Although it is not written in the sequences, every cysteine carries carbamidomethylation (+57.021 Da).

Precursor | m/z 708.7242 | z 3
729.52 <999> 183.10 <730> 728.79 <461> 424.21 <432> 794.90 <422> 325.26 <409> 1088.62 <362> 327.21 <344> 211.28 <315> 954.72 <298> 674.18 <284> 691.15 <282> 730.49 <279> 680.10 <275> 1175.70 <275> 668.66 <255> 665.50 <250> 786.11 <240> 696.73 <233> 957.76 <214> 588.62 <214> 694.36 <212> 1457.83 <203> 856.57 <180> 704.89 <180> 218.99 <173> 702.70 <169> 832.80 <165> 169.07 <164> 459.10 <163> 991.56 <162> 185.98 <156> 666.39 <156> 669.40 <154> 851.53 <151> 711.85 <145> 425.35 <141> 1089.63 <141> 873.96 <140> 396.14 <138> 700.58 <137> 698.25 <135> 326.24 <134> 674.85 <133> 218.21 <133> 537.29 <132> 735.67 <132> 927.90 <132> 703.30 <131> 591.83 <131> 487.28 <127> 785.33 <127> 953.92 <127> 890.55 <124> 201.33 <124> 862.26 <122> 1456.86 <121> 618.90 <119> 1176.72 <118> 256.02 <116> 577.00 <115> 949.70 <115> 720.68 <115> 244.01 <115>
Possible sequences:
* PINVLMPALSPTMEKGNLAK [confident, 99%]
Theoretical neutral mass: 2123.1483 Da
Mass error: +1.2 ppm
Explained intensity: 37%
Backbone bonds with an ion: 10 of 19
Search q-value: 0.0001
Precursor neutral mass: 2123.151 Da
Peak assignments:
218.21 → y2 +AK
890.55 → y8
991.56 → y9 +T
1088.62 → y10 +P
1175.70 → y11 +S
588.62 → y11++
1456.86 → y14 +PAL
728.79 → y14++
794.90 → y15++ +M
957.76 → y18++ +NVL
211.28 → b2 +PI
325.26 → b3 +N
424.21 → b4 +V
537.29 → b5 +L
949.70 → b9
183.10 → a2
425.35 → b4 M+1
1089.63 → y10 M+1
1176.72 → y11 M+1

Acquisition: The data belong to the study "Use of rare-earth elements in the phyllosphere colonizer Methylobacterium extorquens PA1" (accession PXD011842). The biological source of the sample is Methylorubrum extorquens PA1. Experimental condition: strain: PA1; material: bacterial cells; setting: in planta (Arabidopsis thaliana phyllosphere). For digestion, trypsin was used. The instrument in this experiment was Orbitrap Fusion; ions were fragmented by HCD. Low-resolution MS/MS; allow 0.5 m/z on fragment masses.